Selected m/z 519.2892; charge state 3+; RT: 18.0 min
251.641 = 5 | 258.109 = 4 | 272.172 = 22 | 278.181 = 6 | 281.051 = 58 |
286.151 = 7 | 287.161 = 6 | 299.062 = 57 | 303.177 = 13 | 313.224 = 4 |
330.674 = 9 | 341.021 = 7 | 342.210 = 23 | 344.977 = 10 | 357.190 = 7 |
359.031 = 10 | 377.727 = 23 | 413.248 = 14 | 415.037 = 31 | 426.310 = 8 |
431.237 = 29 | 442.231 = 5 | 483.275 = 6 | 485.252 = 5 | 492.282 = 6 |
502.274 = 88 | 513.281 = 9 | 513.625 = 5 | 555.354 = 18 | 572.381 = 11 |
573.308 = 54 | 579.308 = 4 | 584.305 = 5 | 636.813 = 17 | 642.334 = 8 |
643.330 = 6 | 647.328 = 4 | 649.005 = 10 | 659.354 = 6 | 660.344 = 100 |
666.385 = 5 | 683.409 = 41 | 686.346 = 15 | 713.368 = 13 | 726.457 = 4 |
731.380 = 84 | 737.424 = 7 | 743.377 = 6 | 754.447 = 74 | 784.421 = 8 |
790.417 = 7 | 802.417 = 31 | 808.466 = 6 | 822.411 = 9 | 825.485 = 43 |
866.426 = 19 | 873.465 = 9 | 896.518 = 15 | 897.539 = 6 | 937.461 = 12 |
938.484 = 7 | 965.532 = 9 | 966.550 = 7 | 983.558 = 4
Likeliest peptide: KLALEQAAASAAQQR
Match probability: 99%
Modified residues: none
Calculated monoisotopic mass: 1554.8478 Da
Matched intensity: 70%
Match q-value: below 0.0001
From protein: Transcription factor zinc-finger domain-containing protein (MXAN_1461, Q1DCA5)
Organism: Myxococcus xanthus
Observed mass: 1554.846 Da
Annotated peaks:
251.641 = 5 <y(4)^2> | 258.109 = 4 <EQ internal> | 272.172 = 22 <none> | 278.181 = 6 <b(5)^2> | 281.051 = 58 <none> |
286.151 = 7 <y(2)-NH3> | 287.161 = 6 <y(5)^2> | 299.062 = 57 <none> | 303.177 = 13 <y(2)> | 313.224 = 4 <b(3)> |
330.674 = 9 <y(6)^2> | 341.021 = 7 <none> | 342.210 = 23 <b(6)^2> | 344.977 = 10 <none> | 357.190 = 7 <y(7)-H2O^2> |
359.031 = 10 <none> | 377.727 = 23 <b(7)^2> | 413.248 = 14 <b(8)^2> | 415.037 = 31 <none> | 426.310 = 8 <b(4)> |
431.237 = 29 <y(3)> | 442.231 = 5 <ALEQ internal> | 483.275 = 6 <b(10)-H2O^2> | 485.252 = 5 <y(4)-NH3> | 492.282 = 6 <b(10)^2> |
502.274 = 88 <y(4)> | 513.281 = 9 <parent-H2O^3> | 513.625 = 5 <none> | 555.354 = 18 <b(5)> | 572.381 = 11 <none> |
573.308 = 54 <y(5)> | 579.308 = 4 <none> | 584.305 = 5 <none> | 636.813 = 17 <none> | 642.334 = 8 <y(6)-H2O> |
643.330 = 6 <none> | 647.328 = 4 <none> | 649.005 = 10 <none> | 659.354 = 6 <none> | 660.344 = 100 <y(6)> |
666.385 = 5 <b(6)-NH3> | 683.409 = 41 <b(6)> | 686.346 = 15 <none> | 713.368 = 13 <y(7)-H2O> | 726.457 = 4 <a(7)> |
731.380 = 84 <y(7)> | 737.424 = 7 <b(7)-NH3> | 743.377 = 6 <none> | 754.447 = 74 <b(7)> | 784.421 = 8 <y(8)-H2O> |
790.417 = 7 <none> | 802.417 = 31 <y(8)> | 808.466 = 6 <b(8)-NH3> | 822.411 = 9 <none> | 825.485 = 43 <b(8)> |
866.426 = 19 <none> | 873.465 = 9 <y(9)> | 896.518 = 15 <b(9)> | 897.539 = 6 <none> | 937.461 = 12 <none> |
938.484 = 7 <none> | 965.532 = 9 <b(10)-H2O> | 966.550 = 7 <none> | 983.558 = 4 <b(10)>

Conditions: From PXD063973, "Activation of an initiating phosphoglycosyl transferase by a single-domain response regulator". The sample was obtained from Myxococcus xanthus DK 1622. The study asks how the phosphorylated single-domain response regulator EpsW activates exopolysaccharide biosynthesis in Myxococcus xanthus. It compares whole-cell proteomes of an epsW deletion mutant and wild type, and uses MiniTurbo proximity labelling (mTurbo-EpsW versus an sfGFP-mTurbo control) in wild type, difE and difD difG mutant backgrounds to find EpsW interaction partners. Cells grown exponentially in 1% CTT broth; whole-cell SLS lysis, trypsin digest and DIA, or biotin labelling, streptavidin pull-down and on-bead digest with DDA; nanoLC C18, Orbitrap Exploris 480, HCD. Sample details: strain: DK1622 background; material: cells. The digestion used trypsin. Data were collected with HCD fragmentation on Orbitrap Exploris 480.